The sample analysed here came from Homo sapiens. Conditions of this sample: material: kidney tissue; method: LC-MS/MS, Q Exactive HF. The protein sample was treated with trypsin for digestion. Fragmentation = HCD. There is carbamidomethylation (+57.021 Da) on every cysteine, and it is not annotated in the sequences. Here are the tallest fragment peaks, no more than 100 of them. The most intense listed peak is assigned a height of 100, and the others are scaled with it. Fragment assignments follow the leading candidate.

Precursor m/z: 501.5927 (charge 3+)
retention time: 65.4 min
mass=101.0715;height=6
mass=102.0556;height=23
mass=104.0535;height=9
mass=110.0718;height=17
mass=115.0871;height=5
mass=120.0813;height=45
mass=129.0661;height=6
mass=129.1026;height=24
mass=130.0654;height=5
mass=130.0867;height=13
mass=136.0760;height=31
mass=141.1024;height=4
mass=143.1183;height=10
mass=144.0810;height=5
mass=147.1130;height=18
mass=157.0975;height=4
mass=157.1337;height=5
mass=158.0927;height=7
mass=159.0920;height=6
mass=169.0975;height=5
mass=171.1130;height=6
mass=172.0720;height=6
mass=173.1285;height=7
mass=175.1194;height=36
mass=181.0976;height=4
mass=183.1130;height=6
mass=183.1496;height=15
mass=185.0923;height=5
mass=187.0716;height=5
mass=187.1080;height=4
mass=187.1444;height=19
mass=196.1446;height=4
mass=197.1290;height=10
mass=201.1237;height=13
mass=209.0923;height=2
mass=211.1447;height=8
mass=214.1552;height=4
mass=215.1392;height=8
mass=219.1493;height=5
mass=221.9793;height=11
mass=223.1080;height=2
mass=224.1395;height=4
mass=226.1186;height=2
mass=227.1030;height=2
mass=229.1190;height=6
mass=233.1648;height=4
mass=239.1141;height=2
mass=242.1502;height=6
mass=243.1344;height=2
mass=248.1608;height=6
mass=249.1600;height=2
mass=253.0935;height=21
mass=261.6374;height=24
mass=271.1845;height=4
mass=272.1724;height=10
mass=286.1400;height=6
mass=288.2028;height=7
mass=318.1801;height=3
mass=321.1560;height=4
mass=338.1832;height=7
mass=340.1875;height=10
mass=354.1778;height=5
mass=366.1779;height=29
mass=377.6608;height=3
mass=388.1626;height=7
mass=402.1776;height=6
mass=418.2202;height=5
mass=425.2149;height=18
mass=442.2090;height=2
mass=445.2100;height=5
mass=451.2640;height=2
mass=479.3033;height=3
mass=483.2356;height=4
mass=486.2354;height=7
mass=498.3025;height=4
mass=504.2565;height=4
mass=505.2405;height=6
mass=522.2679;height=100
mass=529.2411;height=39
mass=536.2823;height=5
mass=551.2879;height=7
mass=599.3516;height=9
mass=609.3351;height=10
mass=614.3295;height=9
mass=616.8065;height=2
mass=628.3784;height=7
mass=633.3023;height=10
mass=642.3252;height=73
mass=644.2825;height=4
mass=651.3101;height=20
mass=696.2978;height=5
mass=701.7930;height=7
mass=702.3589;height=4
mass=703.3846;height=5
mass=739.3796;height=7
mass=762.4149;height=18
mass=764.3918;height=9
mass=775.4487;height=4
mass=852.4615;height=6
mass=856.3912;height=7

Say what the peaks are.
522.2679: y4; 642.3252: b5; 529.2411: b4; 175.1194: y1; 136.0760: imm Y; 366.1779: b3; 261.6374: y4^2+; 102.0556: imm E; 253.0935: b2; 651.3101: y5; 425.2149: y3; 110.0718: imm H; 183.1496: internal-LP-CO; 340.1875: internal-PLE; 633.3023: y5-H2O; 614.3295: a5; 764.3918: y6; 215.1392: internal-LE-CO; 211.1447: internal-LP; 338.1832: y2; 158.0927: y1-NH3; 739.3796: b6; 505.2405: y4-NH3; 852.4615: b7; 185.0923: internal-PS; 321.1560: y2-NH3; 157.0975: internal-PS-CO; 504.2565: y4-H2O; 227.1030: internal-EP; 243.1344: internal-LE; 209.0923: internal-EP-H2O

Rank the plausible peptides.
DHLYLPLEPSYR
Chance of being right: 99%
Other contenders: none close

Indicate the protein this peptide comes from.
Nuclear factor of activated T-cells, cytoplasmic 3 (NFATC3, Q12968), residues 147 to 158.